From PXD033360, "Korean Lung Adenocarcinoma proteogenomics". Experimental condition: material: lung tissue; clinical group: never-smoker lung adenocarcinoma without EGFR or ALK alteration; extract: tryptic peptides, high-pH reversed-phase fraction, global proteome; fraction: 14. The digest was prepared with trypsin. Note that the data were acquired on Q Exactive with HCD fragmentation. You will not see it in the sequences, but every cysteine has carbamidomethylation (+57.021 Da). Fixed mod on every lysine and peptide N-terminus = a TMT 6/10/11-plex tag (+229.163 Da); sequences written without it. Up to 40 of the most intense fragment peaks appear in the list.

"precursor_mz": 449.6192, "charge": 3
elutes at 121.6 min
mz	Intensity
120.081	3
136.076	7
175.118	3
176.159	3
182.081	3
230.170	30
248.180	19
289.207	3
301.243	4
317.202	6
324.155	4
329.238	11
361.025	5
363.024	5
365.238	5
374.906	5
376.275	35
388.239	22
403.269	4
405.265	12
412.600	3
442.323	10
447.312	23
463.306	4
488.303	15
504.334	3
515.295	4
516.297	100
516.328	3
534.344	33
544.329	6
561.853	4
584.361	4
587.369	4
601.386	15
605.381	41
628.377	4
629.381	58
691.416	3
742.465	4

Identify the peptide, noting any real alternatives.
SAQLIASAK [0.99]

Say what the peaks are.
376.275  y1
447.312  y2
534.344  y3
605.381  y4
317.202  b1
388.239  b2
516.297  b3
629.381  b4
742.465  b5
516.328  y3-H2O
587.369  y4-H2O
289.207  a1
488.303  a3
601.386  a4
230.170  cleaved tag

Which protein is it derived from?
E3 ubiquitin-protein ligase RNF213 (RNF213, Q63HN8), residues 3387 to 3395.

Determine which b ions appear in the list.
b1, b2, b3, b4 and b5.

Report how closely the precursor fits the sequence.
Theory gives m/z 449.6184; the error is then +1.7 ppm.